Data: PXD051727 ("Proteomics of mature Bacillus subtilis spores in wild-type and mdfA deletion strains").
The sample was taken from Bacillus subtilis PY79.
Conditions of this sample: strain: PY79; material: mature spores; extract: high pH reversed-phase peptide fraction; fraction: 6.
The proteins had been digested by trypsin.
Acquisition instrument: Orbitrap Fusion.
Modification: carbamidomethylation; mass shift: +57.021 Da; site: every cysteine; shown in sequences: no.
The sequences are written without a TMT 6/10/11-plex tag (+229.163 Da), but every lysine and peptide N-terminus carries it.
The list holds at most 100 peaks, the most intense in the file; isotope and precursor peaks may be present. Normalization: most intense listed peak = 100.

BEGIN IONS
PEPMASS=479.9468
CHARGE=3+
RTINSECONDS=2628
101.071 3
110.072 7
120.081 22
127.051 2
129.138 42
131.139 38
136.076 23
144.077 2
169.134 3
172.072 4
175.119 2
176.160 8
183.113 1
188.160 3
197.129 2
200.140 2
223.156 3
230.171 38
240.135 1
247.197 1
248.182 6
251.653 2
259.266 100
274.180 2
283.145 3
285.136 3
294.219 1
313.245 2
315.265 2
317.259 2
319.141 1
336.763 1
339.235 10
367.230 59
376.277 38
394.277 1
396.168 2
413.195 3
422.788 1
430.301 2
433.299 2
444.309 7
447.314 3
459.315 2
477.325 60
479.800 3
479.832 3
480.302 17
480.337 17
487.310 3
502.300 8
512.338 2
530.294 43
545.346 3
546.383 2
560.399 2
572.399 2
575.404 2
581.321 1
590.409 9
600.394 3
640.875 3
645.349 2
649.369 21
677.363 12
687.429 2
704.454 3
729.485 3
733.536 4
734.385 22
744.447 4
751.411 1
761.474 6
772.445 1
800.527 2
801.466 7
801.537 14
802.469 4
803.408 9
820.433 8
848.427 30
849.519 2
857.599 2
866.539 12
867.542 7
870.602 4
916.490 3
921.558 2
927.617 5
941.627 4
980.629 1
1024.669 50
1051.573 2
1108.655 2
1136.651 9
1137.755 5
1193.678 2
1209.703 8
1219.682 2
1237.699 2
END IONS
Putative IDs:
1. HYFGNITK	0.99
Precursor mass error: +0.3 ppm
Backbone bonds with an ion: 7 of 7
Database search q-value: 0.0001
Taxon: Bacillus subtilis
Residues whose order the peaks leave open: none
Peaks accounted for: 376.277: y1+, 477.325: y2+, 590.409: y3+, 704.454: y4+, 761.474: y5+, 367.230: b1+, 530.294: b2+, 677.363: b3+, 734.385: b4+, 848.427: b5+, 459.315: y2-H2O+, 572.399: y3-H2O+, 687.429: y4-NH3+, 744.447: y5-NH3+, 339.235: a1+, 502.300: a2+, 649.369: a3+, 820.433: a5+, 144.077: int(GN-CO), 172.072: int(GN), 319.141: int(FGN), 110.072: imm(H), 120.081: imm(F), 136.076: imm(Y), 230.171: cleaved tag, 129.138: tag reporter, 131.139: tag reporter